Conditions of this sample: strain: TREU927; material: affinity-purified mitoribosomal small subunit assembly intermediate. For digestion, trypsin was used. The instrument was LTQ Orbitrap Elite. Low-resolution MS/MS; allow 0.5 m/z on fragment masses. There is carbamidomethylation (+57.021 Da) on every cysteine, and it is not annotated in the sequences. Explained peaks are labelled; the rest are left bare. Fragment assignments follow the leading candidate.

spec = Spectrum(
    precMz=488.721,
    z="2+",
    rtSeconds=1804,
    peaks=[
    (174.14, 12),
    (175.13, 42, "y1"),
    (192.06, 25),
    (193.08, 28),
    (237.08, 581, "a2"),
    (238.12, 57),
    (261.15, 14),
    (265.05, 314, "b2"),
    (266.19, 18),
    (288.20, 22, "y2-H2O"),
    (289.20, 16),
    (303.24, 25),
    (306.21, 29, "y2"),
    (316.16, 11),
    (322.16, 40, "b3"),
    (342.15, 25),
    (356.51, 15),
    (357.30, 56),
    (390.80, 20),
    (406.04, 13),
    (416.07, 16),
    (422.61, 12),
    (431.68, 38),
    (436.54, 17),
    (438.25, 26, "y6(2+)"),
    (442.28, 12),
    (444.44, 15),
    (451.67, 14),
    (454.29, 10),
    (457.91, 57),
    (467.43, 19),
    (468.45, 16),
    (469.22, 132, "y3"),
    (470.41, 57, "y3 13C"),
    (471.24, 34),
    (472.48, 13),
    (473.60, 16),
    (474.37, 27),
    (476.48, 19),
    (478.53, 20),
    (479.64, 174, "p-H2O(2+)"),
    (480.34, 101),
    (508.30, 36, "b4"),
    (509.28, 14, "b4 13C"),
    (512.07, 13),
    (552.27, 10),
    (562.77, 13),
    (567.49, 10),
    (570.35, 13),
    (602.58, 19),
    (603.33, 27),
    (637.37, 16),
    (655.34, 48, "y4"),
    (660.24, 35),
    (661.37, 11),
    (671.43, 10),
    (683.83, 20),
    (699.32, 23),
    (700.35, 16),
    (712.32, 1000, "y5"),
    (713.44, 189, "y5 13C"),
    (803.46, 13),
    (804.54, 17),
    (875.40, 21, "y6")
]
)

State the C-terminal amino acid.
R (arginine).

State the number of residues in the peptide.
The peptide has 7 residues.

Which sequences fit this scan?
TYGWYMR
Chance of being right: 99%
Other contenders: none close

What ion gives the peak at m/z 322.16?
m/z 322.16 is assigned as b3, that is, the first 3 residues (TYG), charge 1+.

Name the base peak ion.
At m/z 712.32 the ion is y5, which denotes the last 5 residues (GWYMR), charge 1+.

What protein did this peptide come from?
Uncharacterized protein (Tb04.1D20.370, Q57Y20), residues 590 to 596; the same sequence is also encoded elsewhere (other genes: 1).